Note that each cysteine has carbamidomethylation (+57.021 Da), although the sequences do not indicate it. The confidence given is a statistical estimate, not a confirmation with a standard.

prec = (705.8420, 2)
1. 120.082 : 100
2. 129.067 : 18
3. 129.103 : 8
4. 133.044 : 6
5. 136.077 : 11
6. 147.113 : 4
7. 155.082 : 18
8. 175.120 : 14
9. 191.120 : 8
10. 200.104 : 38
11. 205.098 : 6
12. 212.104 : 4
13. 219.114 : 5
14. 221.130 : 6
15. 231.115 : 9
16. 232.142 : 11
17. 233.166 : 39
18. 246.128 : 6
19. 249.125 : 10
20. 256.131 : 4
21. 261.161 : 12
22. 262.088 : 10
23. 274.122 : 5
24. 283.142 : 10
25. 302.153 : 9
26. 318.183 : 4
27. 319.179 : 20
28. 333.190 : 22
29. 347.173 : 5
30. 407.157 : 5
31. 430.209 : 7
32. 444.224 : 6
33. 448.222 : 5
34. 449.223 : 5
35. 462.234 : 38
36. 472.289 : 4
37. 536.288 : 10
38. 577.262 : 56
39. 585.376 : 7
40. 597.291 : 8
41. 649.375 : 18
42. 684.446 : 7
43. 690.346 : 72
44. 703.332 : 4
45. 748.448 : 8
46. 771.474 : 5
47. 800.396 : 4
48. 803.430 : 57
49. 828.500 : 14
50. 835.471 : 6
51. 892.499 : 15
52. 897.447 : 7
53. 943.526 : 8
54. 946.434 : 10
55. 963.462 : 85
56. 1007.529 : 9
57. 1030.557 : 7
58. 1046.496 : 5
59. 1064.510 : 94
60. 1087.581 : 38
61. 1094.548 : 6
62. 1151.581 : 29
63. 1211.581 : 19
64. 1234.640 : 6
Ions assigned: 120.082 Imm-F; 1064.510 y9; 963.462 y8; 690.346 y6; 803.430 y7; 577.262 y5; 200.104 b3; 462.234 y4; 333.190 y3; 319.179 a4; 1211.581 y10; 129.067 b2; 175.120 y1; 232.142 y2; 249.125 internal FT; 946.434 y8-NH3; 262.088 internal TC; 231.115 internal FT-H2O; 597.291 y10-H2O^2+; 191.120 internal AF-CO; 430.209 b5-H2O; 133.044 Imm-C(cam); 246.128 internal CL-CO; 444.224 y4-H2O; 221.130 internal FT-CO; 219.114 internal AF; 1046.496 y9-H2O; 347.173 b4; 274.122 internal CL; 448.222 b5; 703.332 b7-H2O
Possible identities:
1. AGAFTCLLDETGR | 0.99
PTMs: only the fixed ones | Molecular formula: C59H95N17O21S | Monoisotopic mass: 1409.6609 Da

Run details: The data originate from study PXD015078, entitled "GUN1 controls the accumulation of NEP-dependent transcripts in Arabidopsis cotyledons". Origin (species): Arabidopsis thaliana. Protease for the digest: trypsin. MS/MS acquired on Q Exactive.